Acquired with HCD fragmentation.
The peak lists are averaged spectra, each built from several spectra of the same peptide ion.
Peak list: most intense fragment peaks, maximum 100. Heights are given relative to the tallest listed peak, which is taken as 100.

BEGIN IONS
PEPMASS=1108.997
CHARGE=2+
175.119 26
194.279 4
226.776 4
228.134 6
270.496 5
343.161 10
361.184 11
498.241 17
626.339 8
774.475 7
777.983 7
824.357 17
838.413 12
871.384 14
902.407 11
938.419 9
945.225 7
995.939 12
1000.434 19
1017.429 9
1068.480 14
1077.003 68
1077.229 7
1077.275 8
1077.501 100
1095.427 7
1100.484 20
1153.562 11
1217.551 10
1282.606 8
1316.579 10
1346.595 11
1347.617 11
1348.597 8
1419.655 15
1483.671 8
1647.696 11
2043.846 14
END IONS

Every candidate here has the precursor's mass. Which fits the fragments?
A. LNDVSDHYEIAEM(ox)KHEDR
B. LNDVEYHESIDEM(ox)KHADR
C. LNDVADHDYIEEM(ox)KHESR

Chosen: B (LNDVEYHESIDEM(ox)KHADR). Totals of matched b and y ions: 3 for A, 13 for B and 3 for C.

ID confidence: very high, 99%
Peak labels: 175.12: y1, 228.13: b2, 343.16: b3, 361.18: y3, 498.24: y4, 626.34: y5, 838.41: y7-CH4SO, 871.38: b7, 902.41: y7, 1000.43: b8, 1017.43: y8, 1077.00: prec-CH4SO++, 1077.50: prec-CH4SO++ isotope, 1100.48: prec-NH3++, 1153.56: y10-CH4SO, 1217.55: y10, 1282.61: y11-CH4SO, 1346.60: y11, 1347.62: y11 isotope, 1419.66: y12-CH4SO, 1483.67: y12